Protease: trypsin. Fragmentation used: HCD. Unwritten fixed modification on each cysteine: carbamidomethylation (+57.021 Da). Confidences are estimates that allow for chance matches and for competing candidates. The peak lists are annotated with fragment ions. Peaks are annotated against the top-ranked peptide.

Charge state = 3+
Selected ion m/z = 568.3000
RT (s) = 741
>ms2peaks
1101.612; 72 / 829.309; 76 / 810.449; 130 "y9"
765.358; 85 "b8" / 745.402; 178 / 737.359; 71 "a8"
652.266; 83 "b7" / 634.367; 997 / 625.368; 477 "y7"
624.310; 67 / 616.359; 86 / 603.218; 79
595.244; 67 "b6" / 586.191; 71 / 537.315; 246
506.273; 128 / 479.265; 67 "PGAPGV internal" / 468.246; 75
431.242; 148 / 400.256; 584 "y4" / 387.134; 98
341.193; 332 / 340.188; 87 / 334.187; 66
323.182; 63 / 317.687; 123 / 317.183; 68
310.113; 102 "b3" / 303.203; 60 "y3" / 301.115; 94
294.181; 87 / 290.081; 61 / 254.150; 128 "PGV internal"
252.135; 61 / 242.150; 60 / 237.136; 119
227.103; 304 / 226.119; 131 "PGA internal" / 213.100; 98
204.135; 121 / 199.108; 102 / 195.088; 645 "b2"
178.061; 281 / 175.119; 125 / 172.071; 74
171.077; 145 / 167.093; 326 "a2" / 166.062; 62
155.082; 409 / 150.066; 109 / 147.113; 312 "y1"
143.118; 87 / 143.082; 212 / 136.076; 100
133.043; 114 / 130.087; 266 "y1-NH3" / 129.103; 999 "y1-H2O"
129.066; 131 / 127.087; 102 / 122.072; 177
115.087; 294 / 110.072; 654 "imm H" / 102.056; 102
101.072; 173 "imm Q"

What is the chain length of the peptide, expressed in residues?
18 residues long.

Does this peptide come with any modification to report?
The answer is yes: deamidation on N3.

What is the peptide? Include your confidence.
GHN(deam)GLDGLKGQPGAPGVK
Chance of being right: 0.99
Apparently also in the isolation window: AAGNECPELQPPVHGK, charge 3, m/z 568.61; its peaks: b2 143.082, y2 204.135, y3 341.193, y5 537.315, b6 603.218, y6 634.367, y10 1101.612